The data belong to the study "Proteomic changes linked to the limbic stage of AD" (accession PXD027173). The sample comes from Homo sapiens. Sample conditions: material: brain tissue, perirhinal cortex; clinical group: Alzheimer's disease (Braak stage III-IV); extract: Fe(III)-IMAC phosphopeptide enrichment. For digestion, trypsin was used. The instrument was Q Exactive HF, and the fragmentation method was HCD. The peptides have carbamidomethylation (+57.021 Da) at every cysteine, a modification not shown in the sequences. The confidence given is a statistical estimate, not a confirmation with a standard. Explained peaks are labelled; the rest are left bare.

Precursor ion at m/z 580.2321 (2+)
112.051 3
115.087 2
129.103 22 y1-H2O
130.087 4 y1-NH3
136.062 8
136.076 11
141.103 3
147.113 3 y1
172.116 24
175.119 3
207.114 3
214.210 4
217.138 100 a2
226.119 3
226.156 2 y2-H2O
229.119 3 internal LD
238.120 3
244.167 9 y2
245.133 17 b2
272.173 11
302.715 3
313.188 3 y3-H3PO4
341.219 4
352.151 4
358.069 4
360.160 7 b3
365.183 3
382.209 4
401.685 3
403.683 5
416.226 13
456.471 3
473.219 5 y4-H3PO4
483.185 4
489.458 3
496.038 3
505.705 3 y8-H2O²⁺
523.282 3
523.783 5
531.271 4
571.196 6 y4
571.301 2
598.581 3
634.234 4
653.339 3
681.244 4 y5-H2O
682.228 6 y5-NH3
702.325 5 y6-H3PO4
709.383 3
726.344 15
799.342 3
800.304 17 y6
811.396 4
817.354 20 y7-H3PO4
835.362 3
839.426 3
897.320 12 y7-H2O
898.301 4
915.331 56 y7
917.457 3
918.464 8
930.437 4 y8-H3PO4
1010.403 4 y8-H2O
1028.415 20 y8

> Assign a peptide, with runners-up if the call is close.
MLDTQCS[+79.9663]PK
Certainty: 99%

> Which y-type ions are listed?
y1, y2, y4, y6, y7 and y8.

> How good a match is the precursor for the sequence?
theoretical_mz=580.2298; error=+4.0 ppm.

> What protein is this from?
Brefeldin A-inhibited guanine nucleotide-exchange protein 3 (ARFGEF3, Q5TH69), residues 1670 to 1678.

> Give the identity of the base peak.
m/z 217.138 is a2: the first 2 residues (ML), charge 1+, minus CO.